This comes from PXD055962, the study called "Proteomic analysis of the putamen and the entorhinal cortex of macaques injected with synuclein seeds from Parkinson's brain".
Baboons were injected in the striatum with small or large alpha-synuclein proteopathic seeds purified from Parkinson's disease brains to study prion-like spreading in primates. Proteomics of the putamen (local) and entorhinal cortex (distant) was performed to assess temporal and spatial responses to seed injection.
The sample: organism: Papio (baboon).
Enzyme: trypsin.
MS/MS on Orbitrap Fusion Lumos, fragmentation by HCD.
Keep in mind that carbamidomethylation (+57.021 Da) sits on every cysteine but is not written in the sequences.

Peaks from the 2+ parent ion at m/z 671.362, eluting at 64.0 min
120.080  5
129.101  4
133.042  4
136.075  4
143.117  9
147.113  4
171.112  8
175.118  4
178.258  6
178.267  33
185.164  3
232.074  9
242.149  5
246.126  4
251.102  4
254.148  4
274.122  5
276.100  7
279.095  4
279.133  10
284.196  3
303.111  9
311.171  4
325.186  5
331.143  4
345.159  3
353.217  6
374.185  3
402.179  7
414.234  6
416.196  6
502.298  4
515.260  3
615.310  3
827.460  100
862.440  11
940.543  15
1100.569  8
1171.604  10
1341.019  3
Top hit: VAACLPIDDVLR
Confidence: secure, 99%
Modified residues: only the fixed ones
Formula: C58H100N16O18S
Calculated mass: 1340.7122 Da
Explained intensity: 63%
Bonds covered: 6 of 11
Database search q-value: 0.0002
Observed mass: 1340.709 Da
Fragment annotation:
m/z 133.042: Imm-C(cam)
m/z 143.117: a2
m/z 171.112: b2
m/z 175.118: y1
m/z 232.074: int AC
m/z 242.149: b3
m/z 246.126: int CL-28
m/z 274.122: int CL
m/z 303.111: int AAC
m/z 345.159: int ACL
m/z 374.185: a4
m/z 402.179: b4
m/z 414.234: y7(2+)
m/z 416.196: int AACL
m/z 502.298: y4
m/z 515.260: b5
m/z 827.460: y7
m/z 940.543: y8
m/z 1100.569: y9
m/z 1171.604: y10